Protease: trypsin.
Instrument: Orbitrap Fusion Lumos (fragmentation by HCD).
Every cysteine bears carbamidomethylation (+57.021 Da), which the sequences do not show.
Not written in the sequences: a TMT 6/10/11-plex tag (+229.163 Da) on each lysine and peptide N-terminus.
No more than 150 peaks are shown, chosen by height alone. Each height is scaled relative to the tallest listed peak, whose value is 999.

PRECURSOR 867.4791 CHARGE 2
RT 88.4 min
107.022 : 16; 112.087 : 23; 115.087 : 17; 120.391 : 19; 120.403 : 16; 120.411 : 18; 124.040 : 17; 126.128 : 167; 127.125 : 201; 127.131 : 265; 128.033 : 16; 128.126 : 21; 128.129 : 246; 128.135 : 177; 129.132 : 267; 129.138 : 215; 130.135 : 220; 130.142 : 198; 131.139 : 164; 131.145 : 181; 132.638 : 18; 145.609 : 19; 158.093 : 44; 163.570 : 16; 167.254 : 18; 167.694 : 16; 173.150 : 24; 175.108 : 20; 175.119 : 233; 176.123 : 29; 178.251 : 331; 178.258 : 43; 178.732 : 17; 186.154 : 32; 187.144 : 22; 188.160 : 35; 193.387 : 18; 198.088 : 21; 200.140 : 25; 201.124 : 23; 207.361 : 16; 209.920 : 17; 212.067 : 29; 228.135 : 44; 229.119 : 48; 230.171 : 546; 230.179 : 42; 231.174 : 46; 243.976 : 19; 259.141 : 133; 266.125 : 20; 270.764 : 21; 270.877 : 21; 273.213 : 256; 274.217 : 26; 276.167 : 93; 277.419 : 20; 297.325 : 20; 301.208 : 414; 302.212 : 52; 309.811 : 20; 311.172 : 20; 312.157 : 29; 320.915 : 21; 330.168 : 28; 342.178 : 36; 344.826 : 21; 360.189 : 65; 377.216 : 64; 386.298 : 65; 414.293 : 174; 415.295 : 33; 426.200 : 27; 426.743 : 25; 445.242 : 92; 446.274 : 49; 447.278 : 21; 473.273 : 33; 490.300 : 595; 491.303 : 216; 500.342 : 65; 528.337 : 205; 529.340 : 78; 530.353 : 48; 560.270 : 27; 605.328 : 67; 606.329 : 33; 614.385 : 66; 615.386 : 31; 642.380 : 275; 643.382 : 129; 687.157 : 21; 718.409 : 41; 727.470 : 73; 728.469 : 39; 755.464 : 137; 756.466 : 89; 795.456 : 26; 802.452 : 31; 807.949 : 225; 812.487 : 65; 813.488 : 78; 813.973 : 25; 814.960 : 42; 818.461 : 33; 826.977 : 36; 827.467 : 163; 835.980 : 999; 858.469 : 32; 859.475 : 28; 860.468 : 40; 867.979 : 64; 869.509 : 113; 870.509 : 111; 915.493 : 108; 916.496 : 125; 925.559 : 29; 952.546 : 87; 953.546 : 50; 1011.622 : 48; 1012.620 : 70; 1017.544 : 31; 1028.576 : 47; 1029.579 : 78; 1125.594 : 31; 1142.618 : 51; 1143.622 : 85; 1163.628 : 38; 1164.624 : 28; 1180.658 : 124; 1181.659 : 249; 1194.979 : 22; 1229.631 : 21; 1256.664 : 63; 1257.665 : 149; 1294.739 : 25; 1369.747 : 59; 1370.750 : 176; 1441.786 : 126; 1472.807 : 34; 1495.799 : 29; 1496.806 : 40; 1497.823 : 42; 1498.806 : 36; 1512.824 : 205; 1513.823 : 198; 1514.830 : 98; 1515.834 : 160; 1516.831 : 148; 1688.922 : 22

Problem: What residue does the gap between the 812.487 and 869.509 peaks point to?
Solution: The spacing comes out at 57.022. That corresponds to glycine (G), residue mass 57.021.

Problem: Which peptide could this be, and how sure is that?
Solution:
  ALNNLGGM[+15.9949]IDITTR (very high)

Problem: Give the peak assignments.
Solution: y1 at 175.12, y2 at 276.17, y3 at 377.22, y4 at 490.30, y5 at 605.33, y6 at 718.41, b1 at 301.21, b2 at 414.29, b3 at 528.34, b4 at 642.38, b5 at 755.46, b6 at 812.49, b7 at 869.51, y1-17 at 158.09, y2-17 at 259.14, y3-17 at 360.19, y4-17 at 473.27, y9-64 at 915.49, y10-64 at 1028.58, y11-64 at 1142.62, y12-64 at 1256.66, y13-64 at 1369.75, b6-17 at 795.46, b8-64 at 952.55, b10-64 at 1180.66, a1 at 273.21, a2 at 386.30, a3 at 500.34, a4 at 614.39, a5 at 727.47, p-18(2+) at 858.47, int LGG at 228.14, int DIT-18 at 312.16, int DIT at 330.17, int LNN at 342.18, immonium R-17 at 112.09, whole tag at 230.17, reporter at 126.13, reporter at 127.13, reporter at 127.13, reporter at 128.13, reporter at 128.13, reporter at 128.14, reporter at 129.13, reporter at 129.14, reporter at 130.14, reporter at 130.14, reporter at 131.14, reporter at 131.15, y1+i at 176.12, whole tag+i at 231.17, a1+i at 274.22, b1+i at 302.21, b2+i at 415.30, y4+i at 491.30, b3+i at 529.34, y5+i at 606.33, a4+i at 615.39, b4+i at 643.38, a5+i at 728.47, b5+i at 756.47, b7+i at 870.51, y9-64+i at 916.50, b8-64+i at 953.55

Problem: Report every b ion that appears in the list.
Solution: b1, b2, b3, b4, b5, b6 and b7.

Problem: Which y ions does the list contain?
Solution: y1, y2, y3, y4, y5 and y6.

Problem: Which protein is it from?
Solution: Chemotaxis protein CheA (Dhaf_4155, B8FTS1), residues 561 to 574.

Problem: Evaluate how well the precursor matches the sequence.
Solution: The computed m/z is 867.4745; the error is therefore +5.3 ppm.